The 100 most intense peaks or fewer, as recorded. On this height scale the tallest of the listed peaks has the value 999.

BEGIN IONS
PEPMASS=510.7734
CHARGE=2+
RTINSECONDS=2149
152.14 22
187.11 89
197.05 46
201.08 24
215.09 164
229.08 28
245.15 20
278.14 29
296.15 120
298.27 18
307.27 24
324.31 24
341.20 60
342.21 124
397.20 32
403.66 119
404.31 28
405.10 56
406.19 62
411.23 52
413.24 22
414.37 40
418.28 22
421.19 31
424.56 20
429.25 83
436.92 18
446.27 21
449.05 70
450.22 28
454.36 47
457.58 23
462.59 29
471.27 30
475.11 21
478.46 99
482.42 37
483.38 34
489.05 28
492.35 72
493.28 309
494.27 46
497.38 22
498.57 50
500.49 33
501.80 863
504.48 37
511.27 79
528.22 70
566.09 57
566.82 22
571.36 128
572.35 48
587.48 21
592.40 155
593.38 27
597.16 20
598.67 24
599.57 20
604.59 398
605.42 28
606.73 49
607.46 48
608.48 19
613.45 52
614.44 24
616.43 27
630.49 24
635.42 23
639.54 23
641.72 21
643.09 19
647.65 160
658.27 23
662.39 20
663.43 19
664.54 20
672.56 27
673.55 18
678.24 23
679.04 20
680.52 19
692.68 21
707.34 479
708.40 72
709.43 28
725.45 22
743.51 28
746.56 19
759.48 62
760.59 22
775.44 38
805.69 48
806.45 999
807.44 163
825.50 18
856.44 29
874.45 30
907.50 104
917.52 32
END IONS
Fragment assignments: 187.11 [a2], 197.05 [b2-H2O], 215.09 [b2], 278.14 [y2], 296.15 [b3-H2O], 403.66 [y7(2+)], 406.19 [y3], 411.23 [b4-H2O], 429.25 [b4], 493.28 [y4], 494.27 [y4 M+1], 501.80 [parent-H2O(2+)], 592.40 [y5], 593.38 [y5 M+1], 707.34 [y6], 708.40 [y6 M+1], 725.45 [b7-H2O], 743.51 [b7], 806.45 [y7], 807.44 [y7 M+1], 856.44 [b8-H2O], 874.45 [b8], 907.50 [y8]
ID: LTVDVSQMK (confidence 99%)
Calculated monoisotopic mass: 1019.5321 Da
Bonds covered: 8 of 8
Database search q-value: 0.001
Neutral mass: 1019.532 Da

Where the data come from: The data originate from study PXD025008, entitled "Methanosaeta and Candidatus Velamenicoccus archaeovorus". Recorded for this sample: run type: fraction series; organism: Methanosaeta and Candidatus Velamenicoccus archaeovorus (enrichment culture); material: cells; medium: methanogenic medium with limonene as carbon source; fraction: gel slice 10. Enzymatic digestion was performed using trypsin. Acquisition: CID on LTQ Orbitrap Velos. Expect fragment mass errors of up to 0.5 m/z.